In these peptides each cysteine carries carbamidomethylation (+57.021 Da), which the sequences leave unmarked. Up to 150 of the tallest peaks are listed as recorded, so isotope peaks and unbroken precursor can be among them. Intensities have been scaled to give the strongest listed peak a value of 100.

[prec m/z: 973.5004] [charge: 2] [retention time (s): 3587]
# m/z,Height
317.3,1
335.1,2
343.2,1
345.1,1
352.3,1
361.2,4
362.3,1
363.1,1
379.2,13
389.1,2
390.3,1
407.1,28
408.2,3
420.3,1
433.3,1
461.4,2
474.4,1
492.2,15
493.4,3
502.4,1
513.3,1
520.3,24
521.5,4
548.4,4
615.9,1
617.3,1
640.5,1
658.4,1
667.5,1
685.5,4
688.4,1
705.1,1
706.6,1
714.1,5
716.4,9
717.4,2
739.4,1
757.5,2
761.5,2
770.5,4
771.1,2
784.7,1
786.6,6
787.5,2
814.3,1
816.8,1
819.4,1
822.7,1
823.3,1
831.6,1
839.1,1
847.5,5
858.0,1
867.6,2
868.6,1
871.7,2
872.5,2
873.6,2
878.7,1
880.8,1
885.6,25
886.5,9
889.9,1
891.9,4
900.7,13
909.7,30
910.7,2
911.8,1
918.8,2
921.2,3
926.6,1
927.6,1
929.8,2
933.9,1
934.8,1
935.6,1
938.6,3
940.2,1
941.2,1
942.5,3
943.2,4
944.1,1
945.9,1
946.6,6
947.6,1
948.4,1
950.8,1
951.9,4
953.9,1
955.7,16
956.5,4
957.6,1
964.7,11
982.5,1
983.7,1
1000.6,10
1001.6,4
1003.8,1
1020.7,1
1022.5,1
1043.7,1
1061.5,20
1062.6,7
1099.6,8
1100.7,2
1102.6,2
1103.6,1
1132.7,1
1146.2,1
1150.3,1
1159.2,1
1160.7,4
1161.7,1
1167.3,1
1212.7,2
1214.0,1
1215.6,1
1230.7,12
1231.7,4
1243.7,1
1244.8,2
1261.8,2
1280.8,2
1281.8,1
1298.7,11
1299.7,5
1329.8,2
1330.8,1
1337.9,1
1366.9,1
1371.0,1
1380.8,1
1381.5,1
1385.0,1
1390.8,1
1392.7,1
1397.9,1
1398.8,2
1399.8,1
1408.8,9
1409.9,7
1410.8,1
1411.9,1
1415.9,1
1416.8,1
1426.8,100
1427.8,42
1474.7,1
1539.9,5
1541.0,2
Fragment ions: 379.2 is a4, 389.1 is b4-H2O, 407.1 is b4, 408.2 is b4 isotope, 492.2 is a5, 520.3 is b5, 548.4 is y5, 685.5 is y6, 714.1 is y13++, 716.4 is b7, 717.4 is b7 isotope, 770.5 is y14++, 786.6 is y7, 787.5 is y7 isotope, 847.5 is b8, 867.6 is y8-H2O, 868.6 is y8-H2O isotope, 885.6 is y8, 886.5 is y8 isotope, 900.7 is b17++, 946.6 is b9, 947.6 is b9 isotope, 964.7 is precursor-H2O++, 1000.6 is y9, 1001.6 is y9 isotope, 1061.5 is b10, 1062.6 is b10 isotope, 1099.6 is y10, 1100.7 is y10 isotope, 1160.7 is b11, 1161.7 is b11 isotope, 1212.7 is y11-H2O, 1230.7 is y11, 1231.7 is y11 isotope, 1329.8 is y12, 1330.8 is y12 isotope, 1398.8 is b13, 1399.8 is b13 isotope, 1408.8 is y13-H2O, 1426.8 is y13, 1427.8 is y13 isotope, 1539.9 is y14, 1541.0 is y14 isotope
Peptide call: (-17.03)-QGTHLPVMVDVTHSTGRK
P(correct): 99%
PTMs: cyclisation to pyroglutamate on the N-terminus | Calculated monoisotopic mass: 1944.9840 Da | Intensity explained: 69% | Cleavages seen: 11 of 17 | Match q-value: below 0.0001 | Precursor neutral mass: 1944.986 Da

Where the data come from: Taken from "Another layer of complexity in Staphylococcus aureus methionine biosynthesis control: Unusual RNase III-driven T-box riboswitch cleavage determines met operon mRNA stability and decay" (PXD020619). Source species: Staphylococcus aureus subsp. aureus str. Newman. Experimental condition: strain: Newman; material: cells; medium: chemically defined medium without methionine; treatment: methionine addition after methionine deprivation; dose: 10 mM methionine; time: 240 min after methionine addition; method: Orbitrap Elite, label-free. The protease here was trypsin. Method used for fragmentation: CID. Fragment tolerance: 0.5 m/z.